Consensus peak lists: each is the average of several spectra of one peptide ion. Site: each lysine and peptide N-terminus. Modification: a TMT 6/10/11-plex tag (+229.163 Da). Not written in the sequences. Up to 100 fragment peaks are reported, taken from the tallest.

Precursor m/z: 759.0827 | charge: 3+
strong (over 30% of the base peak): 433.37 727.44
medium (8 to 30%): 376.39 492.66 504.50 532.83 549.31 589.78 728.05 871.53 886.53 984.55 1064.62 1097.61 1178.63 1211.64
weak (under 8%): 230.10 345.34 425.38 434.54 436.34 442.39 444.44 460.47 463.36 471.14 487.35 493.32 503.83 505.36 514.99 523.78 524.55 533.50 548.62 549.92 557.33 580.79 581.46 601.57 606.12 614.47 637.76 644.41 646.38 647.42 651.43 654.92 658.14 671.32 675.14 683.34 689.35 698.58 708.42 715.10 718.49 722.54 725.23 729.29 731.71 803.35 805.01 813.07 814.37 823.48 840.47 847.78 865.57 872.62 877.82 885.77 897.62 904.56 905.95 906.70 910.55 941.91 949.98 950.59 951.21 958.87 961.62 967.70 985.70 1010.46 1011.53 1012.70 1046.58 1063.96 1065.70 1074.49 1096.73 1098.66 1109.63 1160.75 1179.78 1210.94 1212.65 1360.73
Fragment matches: y1 = 376.39, y2 = 504.50, y4 = 708.42, y5 = 823.48, y6 = 910.55, y8 = 1064.62, y8++ = 532.83, y9 = 1178.63, y9++ = 589.78, b3 = 557.33, b4 = 644.41, b7 = 871.53, b8 = 984.55, b9 = 1097.61, b9++ = 549.31, b10 = 1211.64, b11++ = 654.92, b15++ = 813.07, b16++ = 886.53, y2-NH3 = 487.35, y8-H2O = 1046.58, y2 iso1 = 505.36, b7 iso1 = 872.62, b8 iso1 = 985.70, y8 iso1 = 1065.70, b9 iso1 = 1098.66, y9 iso1 = 1179.78, b10 iso1 = 1212.65
Top candidate: ETPSVAGIINPGSDGFQK
Confidence: firm, 99%
Other contenders: none close
Modified residues: only the fixed ones
Molecular formula: C95[13C]8H165N23[15N]2O32
Calculated mass: 2274.2262 Da
Share of listed intensity explained: 39%
Backbone bonds with an ion: 13 of 17
Order not shown by the fragments: E1-P3, V5-G7

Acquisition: Material from Zea mays was analysed. Tandem mass spectra were obtained by CID. Expect fragment mass errors of up to 0.5 m/z.